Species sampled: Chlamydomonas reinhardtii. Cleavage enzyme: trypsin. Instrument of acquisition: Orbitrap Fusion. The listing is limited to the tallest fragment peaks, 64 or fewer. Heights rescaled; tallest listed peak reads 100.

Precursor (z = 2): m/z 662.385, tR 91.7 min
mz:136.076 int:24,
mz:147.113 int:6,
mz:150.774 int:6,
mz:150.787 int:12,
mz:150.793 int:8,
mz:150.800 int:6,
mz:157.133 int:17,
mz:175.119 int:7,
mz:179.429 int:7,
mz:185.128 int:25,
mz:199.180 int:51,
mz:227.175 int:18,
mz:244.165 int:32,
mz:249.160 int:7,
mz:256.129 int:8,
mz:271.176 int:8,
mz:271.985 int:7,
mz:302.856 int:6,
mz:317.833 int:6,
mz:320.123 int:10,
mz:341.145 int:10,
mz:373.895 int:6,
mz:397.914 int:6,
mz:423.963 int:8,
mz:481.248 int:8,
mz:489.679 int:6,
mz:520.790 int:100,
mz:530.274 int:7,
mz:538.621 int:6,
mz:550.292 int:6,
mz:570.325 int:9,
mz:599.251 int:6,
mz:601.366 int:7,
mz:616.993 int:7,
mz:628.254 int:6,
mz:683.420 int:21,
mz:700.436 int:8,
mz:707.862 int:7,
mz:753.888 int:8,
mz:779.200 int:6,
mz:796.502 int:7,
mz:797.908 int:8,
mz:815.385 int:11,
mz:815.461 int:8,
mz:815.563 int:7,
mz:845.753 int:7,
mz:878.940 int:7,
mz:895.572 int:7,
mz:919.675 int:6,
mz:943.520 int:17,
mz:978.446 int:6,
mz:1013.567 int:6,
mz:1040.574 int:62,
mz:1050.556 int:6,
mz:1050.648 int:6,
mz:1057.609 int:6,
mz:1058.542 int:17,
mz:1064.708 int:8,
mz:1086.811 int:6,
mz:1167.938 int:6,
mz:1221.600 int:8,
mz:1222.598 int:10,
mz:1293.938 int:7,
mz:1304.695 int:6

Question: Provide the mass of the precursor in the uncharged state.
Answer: That works out to 1322.755 Da: (m/z − 1.00728) × 2.

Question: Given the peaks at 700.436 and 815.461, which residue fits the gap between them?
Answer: Measured gap 115.025 versus residue mass 115.027: a match to aspartate (D).

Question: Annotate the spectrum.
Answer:
175.119  y1 +R
601.366  y5
700.436  y6 +V
815.461  y7 +D
943.520  y9 +GA
1040.574  y10 +P
520.790  y10(2+)
570.325  y11(2+) +V
185.128  b2 +AL
157.133  a2
341.145  internal PGAD

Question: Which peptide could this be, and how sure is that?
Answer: ALVPGADVALIER
Conf.: almost certain, 99%

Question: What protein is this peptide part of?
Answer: S1 motif domain-containing protein (CHLRE_12g496450v5, A0A2K3D3J5), residues 13 to 25.